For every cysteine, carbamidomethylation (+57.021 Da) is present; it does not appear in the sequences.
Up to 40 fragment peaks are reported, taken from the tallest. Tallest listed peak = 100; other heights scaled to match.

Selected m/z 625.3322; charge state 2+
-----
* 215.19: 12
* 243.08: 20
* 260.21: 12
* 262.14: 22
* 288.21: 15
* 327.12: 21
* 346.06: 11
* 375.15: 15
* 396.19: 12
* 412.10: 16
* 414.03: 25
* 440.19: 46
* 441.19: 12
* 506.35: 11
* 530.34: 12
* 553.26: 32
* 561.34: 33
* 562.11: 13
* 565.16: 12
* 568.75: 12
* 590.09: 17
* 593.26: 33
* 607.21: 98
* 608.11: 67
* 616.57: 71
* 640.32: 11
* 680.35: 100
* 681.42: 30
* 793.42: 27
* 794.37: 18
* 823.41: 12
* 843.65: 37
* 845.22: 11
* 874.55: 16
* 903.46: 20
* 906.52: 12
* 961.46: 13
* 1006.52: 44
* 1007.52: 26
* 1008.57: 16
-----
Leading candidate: QSQLLSSMLSR
Posterior probability: 99%
Elemental formula: C51H92N16O18S; Calculated monoisotopic mass: 1248.6496 Da; Precursor mass error: +0.2 ppm; Backbone bonds with an ion: 8 of 10; Protein: Ras-associating and dilute domain-containing protein (RADIL, Q96JH8)
Fragment matches:
y2 262.14
b3-NH3 327.12
y3 375.15
b4-NH3 440.19
b4-NH3 M+1 441.19
y4 506.35
b5-NH3 553.26
y10 2+ 561.34
y5 593.26
prec-H2O 2+ 616.57
b6-NH3 640.32
y6 680.35
y6 M+1 681.42
y7 793.42
y7 M+1 794.37
y8 906.52

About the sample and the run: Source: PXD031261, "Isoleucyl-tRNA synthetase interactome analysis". Material from Homo sapiens was analysed. The sample: strain: HEK293T; material: cells (anti-Flag affinity purification eluate); treatment: bait: Flag-tagged IARS1 construct; extract: anti-Flag immunoprecipitation, in-gel trypsin digest. Protease used: trypsin. The instrument in this experiment was Orbitrap Fusion Lumos. Fragment m/z values are accurate only to about 0.5.